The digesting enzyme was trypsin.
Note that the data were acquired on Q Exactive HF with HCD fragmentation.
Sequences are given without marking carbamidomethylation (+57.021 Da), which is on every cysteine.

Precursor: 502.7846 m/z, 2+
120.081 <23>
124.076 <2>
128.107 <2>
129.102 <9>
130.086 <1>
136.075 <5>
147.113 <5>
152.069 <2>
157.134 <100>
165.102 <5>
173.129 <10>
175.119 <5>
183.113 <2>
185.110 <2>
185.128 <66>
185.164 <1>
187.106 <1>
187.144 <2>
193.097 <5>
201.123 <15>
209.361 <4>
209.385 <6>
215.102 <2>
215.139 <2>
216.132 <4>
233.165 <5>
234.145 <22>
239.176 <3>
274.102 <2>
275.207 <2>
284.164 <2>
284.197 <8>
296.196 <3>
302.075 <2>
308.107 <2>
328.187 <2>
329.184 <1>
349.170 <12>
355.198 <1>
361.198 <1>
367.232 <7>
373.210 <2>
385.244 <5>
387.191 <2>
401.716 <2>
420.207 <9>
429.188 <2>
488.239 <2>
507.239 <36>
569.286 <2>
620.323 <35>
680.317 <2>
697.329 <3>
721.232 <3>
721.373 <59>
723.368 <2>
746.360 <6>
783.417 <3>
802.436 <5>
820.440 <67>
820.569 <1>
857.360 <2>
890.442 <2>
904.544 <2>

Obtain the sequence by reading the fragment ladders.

Precursor record: m/z 502.7846 | charge 2+ | neutral mass 1003.555 Da.

For the y series, read from the C-terminus and start from water plus a proton (19.018):
y1 147.113: +128.095 = K
y2 234.145: +87.032 = S
y3 349.170: +115.025 = D
y4 420.207: +71.037 = A
y5 507.239: +87.032 = S
y6 620.323: +113.084 = L/I
y7 721.373: +101.050 = T
y8 820.440: +99.067 = V
Difference between MH+ and the last y ion: 184.12 = a gap, perhaps A + L/I

Reading the b ions from the N-terminus, with a proton (1.007) as the start:
b2 185.128: +184.121 = a gap, perhaps A + L/I
b3 284.197: +99.069 = V
b4 385.244: +101.047 = T

Putting the steps together: <gap 184.121>VTLSADSK. This is not a full sequence. Mass does not tell L from I, so L stands for either.

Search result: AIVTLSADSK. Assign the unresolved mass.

184.121: AI, 184.121 by calculation
Peptide mass: 1003.555 Da (calculated).

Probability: 99%
Annotation:
| m/z | ion |
|---|---|
| 147.113 | y1 +K |
| 234.145 | y2 +S |
| 349.170 | y3 +D |
| 420.207 | y4 +A |
| 507.239 | y5 +S |
| 620.323 | y6 +L |
| 721.373 | y7 +T |
| 820.440 | y8 +V |
| 185.128 | b2 +AI |
| 284.197 | b3 +V |
| 385.244 | b4 +T |
| 129.102 | y1-H2O |
| 130.086 | y1-NH3 |
| 216.132 | y2-H2O |
| 802.436 | y8-H2O |
| 401.716 | y8-H2O^2 |
| 367.232 | b4-H2O |
| 157.134 | a2 |
| 173.129 | int(VT-CO) |
| 183.113 | int(VT-H2O) |
| 187.144 | int(TL-CO) |
| 201.123 | int(VT) |
| 215.139 | int(TL) |
| 274.102 | int(SAD) |
| 373.210 | int(TLSA) |